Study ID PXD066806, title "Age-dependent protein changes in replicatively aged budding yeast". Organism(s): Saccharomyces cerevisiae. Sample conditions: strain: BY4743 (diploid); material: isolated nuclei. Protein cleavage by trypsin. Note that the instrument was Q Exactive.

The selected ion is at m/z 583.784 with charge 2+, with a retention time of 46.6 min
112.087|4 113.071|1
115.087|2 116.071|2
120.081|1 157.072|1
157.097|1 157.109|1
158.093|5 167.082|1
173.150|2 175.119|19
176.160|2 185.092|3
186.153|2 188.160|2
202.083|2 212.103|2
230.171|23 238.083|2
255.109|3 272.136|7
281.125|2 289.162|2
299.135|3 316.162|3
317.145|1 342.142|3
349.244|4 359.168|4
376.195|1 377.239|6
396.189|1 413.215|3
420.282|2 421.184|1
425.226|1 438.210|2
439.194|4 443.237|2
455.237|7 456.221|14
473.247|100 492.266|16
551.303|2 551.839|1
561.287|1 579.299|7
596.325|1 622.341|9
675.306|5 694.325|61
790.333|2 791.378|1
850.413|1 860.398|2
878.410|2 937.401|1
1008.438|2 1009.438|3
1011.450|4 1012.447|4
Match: (+229.16)-FDSDPSNR (near certain, 99%)
Formula: C46[13C]4H76N13[15N]O18
Explained intensity: 82%
Organism: Saccharomyces cerevisiae
Measured neutral mass: 1165.553 Da
Order taken from the database: none
Matched peaks: imm. R-NH3 = 112.087; imm. F = 120.081; int PS-CO = 157.097; y1-H2O = 157.109; y1-NH3 = 158.093; int PS-H2O = 167.082; y1 = 175.119; int PS = 185.092; int SN = 202.083; tag ion = 230.171; y2-NH3 = 272.136; int PSN-H2O = 281.125; y2 = 289.162; int PSN = 299.135; a1 = 349.244; y3-NH3 = 359.168; y3 = 376.195; b1 = 377.239; y4-H2O = 455.237; y4-NH3 = 456.221; y4 = 473.247; b2 = 492.266; a3 = 551.303; b3-H2O = 561.287; b3 = 579.299; y6 = 675.306; b4 = 694.325; y7 = 790.333; b5 = 791.378; a6 = 850.413; b6-H2O = 860.398; b6 = 878.410